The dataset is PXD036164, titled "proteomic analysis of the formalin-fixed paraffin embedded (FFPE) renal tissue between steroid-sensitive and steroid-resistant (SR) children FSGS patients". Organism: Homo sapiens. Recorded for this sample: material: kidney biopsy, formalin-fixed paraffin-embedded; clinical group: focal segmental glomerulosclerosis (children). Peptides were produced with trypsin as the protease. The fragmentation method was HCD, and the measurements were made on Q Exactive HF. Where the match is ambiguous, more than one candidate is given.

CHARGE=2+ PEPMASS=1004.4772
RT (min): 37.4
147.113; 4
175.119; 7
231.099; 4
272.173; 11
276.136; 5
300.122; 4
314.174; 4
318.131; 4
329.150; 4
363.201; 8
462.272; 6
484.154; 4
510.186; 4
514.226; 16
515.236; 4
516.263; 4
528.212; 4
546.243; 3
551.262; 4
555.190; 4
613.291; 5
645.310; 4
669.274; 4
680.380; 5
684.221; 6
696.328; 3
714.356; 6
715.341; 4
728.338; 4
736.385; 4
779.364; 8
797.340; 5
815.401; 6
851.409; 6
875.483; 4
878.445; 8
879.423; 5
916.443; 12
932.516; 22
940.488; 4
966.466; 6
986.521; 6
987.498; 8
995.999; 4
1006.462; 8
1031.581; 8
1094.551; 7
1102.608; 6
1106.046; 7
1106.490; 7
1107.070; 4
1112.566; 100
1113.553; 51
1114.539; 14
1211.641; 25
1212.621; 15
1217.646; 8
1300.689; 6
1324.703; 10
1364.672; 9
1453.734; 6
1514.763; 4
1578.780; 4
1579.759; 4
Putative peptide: GC(+47.98)FQAEIVPVTTTVHDDK, high
Modified residues: trioxidation on C2; Chemical formula: C85H134N22O32S; Theoretical neutral mass: 2006.9255 Da; Cleavages seen: 10 of 17; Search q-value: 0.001; Source protein: 3-ketoacyl-CoA thiolase, peroxisomal (ACAA1, P09110); Species: Homo sapiens; Precursor neutral mass: 2006.940 Da
Peaks accounted for: 1112.566 -> y10, 1211.641 -> y11, 514.226 -> y4, 916.443 -> y8, 1324.703 -> y12, 1094.551 -> y10-H2O, 684.221 -> b6, 815.401 -> y7, 1453.734 -> y13, 613.291 -> y5, 314.174 -> int. AEI, 555.190 -> b5, 484.154 -> b4, 147.113 -> y1, 329.150 -> int. QAE, 696.328 -> y6-H2O